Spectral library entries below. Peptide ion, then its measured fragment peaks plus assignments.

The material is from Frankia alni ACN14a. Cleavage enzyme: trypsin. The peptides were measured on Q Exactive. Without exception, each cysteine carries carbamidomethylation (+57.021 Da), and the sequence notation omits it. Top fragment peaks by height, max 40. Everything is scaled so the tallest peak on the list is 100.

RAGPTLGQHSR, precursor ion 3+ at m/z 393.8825
x:84.045 | h:9 | label:imm Q-NH3
x:86.097 | h:100 | label:imm L/I
x:101.072 | h:11 | label:imm Q
x:110.072 | h:33 | label:imm H
x:112.087 | h:9 | label:imm R-NH3
x:149.024 | h:15
x:158.092 | h:7 | label:y1-NH3+
x:175.119 | h:41 | label:y1+
x:200.109 | h:23 | label:y3++
x:219.135 | h:50
x:228.141 | h:10
x:253.166 | h:7
x:255.133 | h:8 | label:y4-H2O++
x:255.624 | h:12 | label:y4-NH3++
x:262.151 | h:26 | label:y2+
x:274.188 | h:29
x:275.130 | h:9
x:275.677 | h:9
x:285.167 | h:56 | label:b3+
x:292.648 | h:18 | label:y5++
x:385.220 | h:11
x:385.713 | h:10
x:388.210 | h:8 | label:precursor-NH3+++
x:399.210 | h:55 | label:y3+
x:439.238 | h:20 | label:y8-H2O++
x:455.273 | h:20 | label:a5+
x:465.257 | h:38 | label:b5-H2O+
x:483.268 | h:92 | label:b5+
x:514.264 | h:24
x:518.255 | h:11
x:527.268 | h:19 | label:y4+
x:567.263 | h:22 | label:y5-NH3+
x:568.357 | h:15 | label:a6+
x:584.290 | h:91 | label:y5+
x:596.352 | h:10 | label:b6+
x:653.375 | h:17 | label:b7+
x:697.374 | h:16 | label:y6+
x:753.437 | h:7 | label:a8+
x:781.428 | h:9 | label:b8+
x:798.426 | h:7 | label:y7+
How sure: near certain, 99%

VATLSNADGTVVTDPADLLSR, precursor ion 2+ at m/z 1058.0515
x:171.113 | h:5 | label:b2+
x:175.119 | h:6 | label:y1+
x:187.144 | h:3 | label:int TL-CO
x:215.139 | h:2 | label:int TL
x:254.150 | h:12 | label:b3-H2O+
x:262.151 | h:7 | label:y2+
x:268.165 | h:3
x:272.160 | h:15 | label:b3+
x:339.239 | h:3
x:367.234 | h:6 | label:b4-H2O+
x:375.235 | h:6 | label:y3+
x:436.257 | h:3
x:454.270 | h:3 | label:b5-H2O+
x:487.252 | h:3
x:488.319 | h:19 | label:y4+
x:551.283 | h:4
x:569.295 | h:3 | label:b6-NH3+
x:586.320 | h:3 | label:b6+
x:603.348 | h:4 | label:y5+
x:622.321 | h:3
x:639.348 | h:3 | label:b7-H2O+
x:640.333 | h:4 | label:b7-NH3+
x:657.356 | h:6 | label:b7+
x:754.399 | h:3
x:771.436 | h:100 | label:y7+
x:886.463 | h:13 | label:y8+
x:895.424 | h:3
x:912.444 | h:6 | label:b10-H2O+
x:987.511 | h:33 | label:y9+
x:1011.512 | h:4 | label:b11-H2O+
x:1086.580 | h:43 | label:y10+
x:1185.648 | h:23 | label:y11+
x:1286.695 | h:9 | label:y12+
x:1325.705 | h:2 | label:y13-H2O+
x:1343.719 | h:26 | label:y13+
x:1440.729 | h:3 | label:y14-H2O+
x:1458.743 | h:27 | label:y14+
x:1529.782 | h:12 | label:y15+
x:1643.826 | h:11 | label:y16+
x:1730.859 | h:13 | label:y17+
How sure: near certain, 99%

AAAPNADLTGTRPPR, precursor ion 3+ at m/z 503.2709
x:115.087 | h:26 | label:a2+
x:129.102 | h:5
x:141.102 | h:10 | label:int AP-CO
x:143.082 | h:53 | label:b2+
x:149.045 | h:4
x:167.056 | h:13
x:167.081 | h:5
x:169.097 | h:17 | label:int AP
x:173.092 | h:12
x:175.119 | h:24 | label:y1+
x:187.108 | h:5
x:212.103 | h:14 | label:int PN
x:214.119 | h:10 | label:b3+
x:270.145 | h:12
x:271.176 | h:5
x:283.140 | h:5 | label:int APN
x:299.062 | h:26
x:300.120 | h:4
x:344.976 | h:5
x:359.029 | h:6
x:367.198 | h:23
x:369.225 | h:10 | label:y3+
x:388.275 | h:8
x:392.726 | h:5 | label:y7++
x:398.168 | h:5 | label:int PNAD
x:415.037 | h:11
x:426.559 | h:14
x:432.234 | h:57 | label:y12+++
x:449.267 | h:32 | label:y8++
x:486.274 | h:6
x:506.780 | h:16 | label:y9++
x:542.300 | h:36 | label:y10++
x:590.808 | h:12 | label:y11-NH3++
x:592.305 | h:4
x:599.321 | h:72 | label:y11++
x:604.806 | h:5
x:639.274 | h:11
x:639.854 | h:5
x:647.847 | h:100 | label:y12++
x:683.365 | h:22 | label:y13++
How sure: near certain, 99%

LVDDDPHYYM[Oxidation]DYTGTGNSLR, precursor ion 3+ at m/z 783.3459
x:166.061 | h:8
x:175.119 | h:29 | label:y1+
x:185.165 | h:100 | label:a2+
x:213.160 | h:26 | label:b2+
x:235.120 | h:31 | label:int PH
x:251.151 | h:8
x:272.170 | h:9
x:544.811 | h:17
x:546.300 | h:16 | label:y5+
x:564.810 | h:18
x:580.199 | h:10
x:600.331 | h:12
x:646.317 | h:16
x:647.340 | h:13 | label:y6+
x:704.369 | h:50 | label:y7+
x:718.844 | h:14
x:743.270 | h:8
x:749.440 | h:10
x:774.388 | h:16
x:805.416 | h:44 | label:y8+
x:823.309 | h:9 | label:int PHYYM[Oxidation]D
x:847.376 | h:9 | label:y14++
x:863.897 | h:19 | label:y15-CH4SO++
x:880.468 | h:22
x:886.882 | h:9 | label:y15-H2O++
x:895.892 | h:48 | label:y15++
x:930.491 | h:9
x:939.426 | h:17
x:968.490 | h:16 | label:y9+
x:1036.443 | h:10 | label:y18-CH4SO++
x:1068.430 | h:15 | label:y18++
x:1083.513 | h:12 | label:y10+
x:1088.623 | h:22
x:1166.545 | h:13 | label:y11-CH4SO+
x:1238.597 | h:9
x:1329.596 | h:14
x:1330.618 | h:9
x:1393.609 | h:12 | label:y12+
x:1492.666 | h:10 | label:y13-CH4SO+
x:1556.663 | h:14 | label:y13+
How sure: near certain, 99%

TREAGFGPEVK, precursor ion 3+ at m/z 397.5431
x:84.081 | h:10 | label:imm K-NH3
x:86.097 | h:23
x:110.072 | h:12
x:120.081 | h:100 | label:imm F
x:127.087 | h:9 | label:int GP-CO
x:129.102 | h:24 | label:y1-H2O+
x:130.086 | h:6 | label:y1-NH3+
x:136.076 | h:14
x:147.113 | h:13 | label:y1+
x:155.081 | h:12 | label:int GP
x:157.134 | h:14
x:175.119 | h:16
x:177.103 | h:9
x:185.129 | h:5
x:227.103 | h:13 | label:int PE
x:232.140 | h:6
x:236.642 | h:18 | label:y4++
x:241.129 | h:5 | label:b2-NH3+
x:246.181 | h:21 | label:y2+
x:262.669 | h:7
x:265.153 | h:7 | label:y5++
x:272.172 | h:6
x:284.124 | h:18 | label:int GPE
x:317.669 | h:17
x:324.075 | h:5
x:326.170 | h:5 | label:int PEV
x:355.198 | h:6
x:357.214 | h:9 | label:y3-H2O+
x:383.192 | h:6 | label:int GPEV
x:387.201 | h:7 | label:b3+
x:458.235 | h:5 | label:b4+
x:472.277 | h:19 | label:y4+
x:487.262 | h:9 | label:a5+
x:515.257 | h:55 | label:b5+
x:524.330 | h:5
x:529.299 | h:31 | label:y5+
x:609.299 | h:13
x:634.330 | h:8 | label:a6+
x:662.328 | h:5 | label:b6+
x:719.345 | h:5 | label:b7+
How sure: near certain, 99%

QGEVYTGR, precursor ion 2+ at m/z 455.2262
x:70.066 | h:25
x:72.081 | h:67 | label:imm V
x:75.056 | h:46
x:84.045 | h:22 | label:imm E-H2O
x:84.081 | h:35
x:86.097 | h:73
x:101.071 | h:35 | label:a1+
x:102.055 | h:27 | label:imm E
x:104.053 | h:26
x:110.072 | h:87
x:112.087 | h:19 | label:imm R-NH3
x:129.102 | h:35
x:136.076 | h:67 | label:imm Y
x:145.097 | h:29
x:158.092 | h:27 | label:a2+
x:168.077 | h:26 | label:b2-H2O+
x:169.061 | h:33 | label:b2-NH3+
x:169.134 | h:43
x:175.119 | h:100 | label:y1+
x:186.087 | h:71 | label:b2+
x:209.104 | h:22
x:217.138 | h:38
x:223.155 | h:23
x:227.114 | h:25
x:232.140 | h:21 | label:y2+
x:239.162 | h:66
x:251.152 | h:25
x:265.119 | h:21 | label:int YT
x:298.104 | h:22 | label:b3-NH3+
x:333.188 | h:47 | label:y3+
x:446.219 | h:98 | label:precursor-H2O++
x:496.251 | h:82 | label:y4+
x:512.353 | h:25
x:595.319 | h:34 | label:y5+
x:617.335 | h:25
x:625.441 | h:25
x:665.298 | h:48
x:692.305 | h:40
x:702.375 | h:21
x:736.352 | h:20
How sure: near certain, 99%